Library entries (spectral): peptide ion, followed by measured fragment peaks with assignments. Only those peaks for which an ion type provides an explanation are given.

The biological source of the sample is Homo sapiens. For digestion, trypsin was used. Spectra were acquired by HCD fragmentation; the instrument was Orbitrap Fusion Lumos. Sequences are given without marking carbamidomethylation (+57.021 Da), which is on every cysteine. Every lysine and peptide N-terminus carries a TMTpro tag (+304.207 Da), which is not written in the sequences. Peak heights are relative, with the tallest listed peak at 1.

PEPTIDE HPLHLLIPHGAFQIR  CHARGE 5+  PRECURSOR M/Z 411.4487
picco 110.071 int. 1.00 "H immonium"
picco 120.081 int. 0.17 "F immonium"
picco 158.092 int. 0.06 "y1-NH3"
picco 175.119 int. 0.16 "y1"
picco 195.088 int. 0.04 "HG internal"
picco 199.180 int. 0.09 "LL-CO internal"
picco 207.124 int. 0.10 "PH-CO internal"
picco 221.640 int. 0.10 "b1++"
picco 223.155 int. 0.09 "LH-CO internal"
picco 227.175 int. 0.05 "LL internal"
picco 235.119 int. 0.16 "PH internal"
picco 251.150 int. 0.11 "LH internal"
picco 271.176 int. 0.04 "y2-NH3"
picco 276.134 int. 0.06 "FQ internal"
picco 288.203 int. 0.14 "y2"
picco 292.140 int. 0.04 "PHG internal"
picco 305.214 int. 0.13 "intact tag"
picco 348.203 int. 0.08 "PLH internal"
picco 364.234 int. 0.06 "LHL internal"
picco 395.238 int. 0.38 "b4++"
picco 399.235 int. 0.12 "y3-NH3"
picco 406.214 int. 0.05 "y7-NH3++"
picco 414.279 int. 0.08 "a1"
picco 414.728 int. 0.17 "y7++"
picco 416.262 int. 0.10 "y3"
picco 442.274 int. 0.37 "b1"
picco 451.781 int. 0.26 "b5++"
picco 461.287 int. 0.06 "PLHL internal"
picco 463.254 int. 0.06 "y8++"
picco 473.957 int. 0.03 "b10+++"
picco 477.318 int. 0.05 "LHLL internal"
picco 508.322 int. 0.22 "b6++"
picco 539.326 int. 0.05 "b2"
picco 546.303 int. 0.04 "y4-NH3"
picco 563.330 int. 0.13 "y4"
picco 564.864 int. 0.08 "b7++"
picco 574.371 int. 0.07 "PLHLL internal"
picco 624.416 int. 0.05 "a3"
picco 634.367 int. 0.07 "y5"
picco 652.411 int. 0.27 "b3"
picco 674.362 int. 0.09 "y6-NH3"
picco 687.455 int. 0.04 "PLHLLI internal"
picco 691.389 int. 0.36 "y6"
picco 828.448 int. 0.07 "y7"
picco 908.474 int. 0.04 "y8-NH3"
picco 925.500 int. 0.16 "y8"
Match probability: 0.99

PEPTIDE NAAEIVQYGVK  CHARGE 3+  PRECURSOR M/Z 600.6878
picco 136.076 int. 0.13 "Y immonium"
picco 221.092 int. 0.03 "YG internal"
picco 228.134 int. 0.08 "VQ internal"
picco 292.129 int. 0.04 "QY internal"
picco 349.151 int. 0.03 "QYG internal"
picco 451.320 int. 0.47 "y1"
picco 490.295 int. 0.15 "b2"
picco 550.389 int. 0.15 "y2"
picco 561.332 int. 0.17 "b3"
picco 607.410 int. 0.43 "y3"
picco 690.375 int. 1.00 "b4"
picco 770.474 int. 0.30 "y4"
picco 775.463 int. 0.06 "a5"
picco 803.459 int. 0.56 "b5"
picco 881.505 int. 0.10 "y5-NH3"
picco 898.531 int. 0.07 "y5"
picco 902.527 int. 0.24 "b6"
picco 1030.586 int. 0.09 "b7"
Match probability: 0.99

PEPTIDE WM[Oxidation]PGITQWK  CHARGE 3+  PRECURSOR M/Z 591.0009
picco 155.082 int. 0.16 "PG internal"
picco 159.092 int. 0.19 "W immonium"
picco 230.114 int. 0.17 "TQ internal"
picco 268.166 int. 0.09 "PGI internal"
picco 305.214 int. 0.09 "intact tag"
picco 310.690 int. 0.08 "y2-NH3++"
picco 369.213 int. 0.07 "PGIT internal"
picco 451.320 int. 0.88 "y1"
picco 463.299 int. 0.07 "a1"
picco 491.294 int. 0.39 "b1"
picco 497.272 int. 0.03 "PGITQ internal"
picco 574.331 int. 0.23 "b2-CH4SO"
picco 637.400 int. 0.88 "y2"
picco 638.329 int. 1.00 "b2"
picco 728.405 int. 0.12 "b4-CH4SO"
picco 747.446 int. 0.04 "y3-H2O"
picco 748.432 int. 0.18 "y3-NH3"
picco 765.457 int. 0.14 "y3"
picco 792.403 int. 0.35 "b4"
picco 841.489 int. 0.08 "b5-CH4SO"
picco 849.481 int. 0.03 "y4-NH3"
picco 866.505 int. 0.23 "y4"
picco 877.492 int. 0.07 "a5"
picco 905.487 int. 0.12 "b5"
picco 988.523 int. 0.03 "b6-H2O"
picco 1006.535 int. 0.04 "b6"
picco 1070.596 int. 0.02 "b7-CH4SO"
picco 1134.593 int. 0.02 "b7"
Match probability: 0.99

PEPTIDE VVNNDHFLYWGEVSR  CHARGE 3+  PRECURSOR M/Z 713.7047
picco 110.071 int. 0.89 "H immonium"
picco 120.081 int. 0.15 "F immonium"
picco 136.076 int. 0.08 "Y immonium"
picco 159.092 int. 0.07 "W immonium"
picco 175.119 int. 0.18 "y1"
picco 305.214 int. 0.14 "intact tag"
picco 361.219 int. 0.13 "y3"
picco 404.283 int. 0.38 "b1"
picco 483.753 int. 0.07 "b6-NH3++"
picco 492.265 int. 0.74 "b6++"
picco 503.352 int. 0.16 "b2"
picco 547.284 int. 0.23 "y5"
picco 565.800 int. 0.32 "b7++"
picco 617.394 int. 0.12 "b3"
picco 622.343 int. 0.15 "b8++"
picco 708.034 int. 0.07 "p-NH3+++"
picco 731.438 int. 0.10 "b4"
picco 733.363 int. 0.40 "y6"
picco 846.464 int. 1.00 "b5"
picco 896.426 int. 0.76 "y7"
picco 983.519 int. 0.07 "b6"
picco 992.489 int. 0.07 "y8-NH3"
picco 1009.510 int. 0.82 "y8"
picco 1156.578 int. 0.54 "y9"
picco 1157.581 int. 0.57 "y9 isotope"
picco 1293.637 int. 0.11 "y10"
picco 1294.641 int. 0.17 "y10 isotope"
Match probability: 0.99

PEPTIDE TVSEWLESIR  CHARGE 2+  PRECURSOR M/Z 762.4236
picco 158.092 int. 0.22 "y1-NH3"
picco 159.092 int. 0.35 "W immonium"
picco 175.119 int. 1.00 "y1"
picco 305.214 int. 0.62 "intact tag"
picco 358.209 int. 0.23 "y3-NH3"
picco 375.235 int. 0.89 "y3"
picco 406.262 int. 0.55 "b1"
picco 505.330 int. 0.19 "b2"
picco 721.405 int. 0.92 "b4"
picco 753.417 int. 0.52 "p-H2O++"
picco 803.439 int. 0.73 "y6"
picco 907.485 int. 0.61 "b5"
picco 1019.514 int. 0.58 "y8"
picco 1020.568 int. 0.38 "b6"
picco 1118.582 int. 0.66 "y9"
picco 1149.612 int. 0.29 "b7"
picco 1218.632 int. 0.22 "b8-H2O"
Match probability: 0.99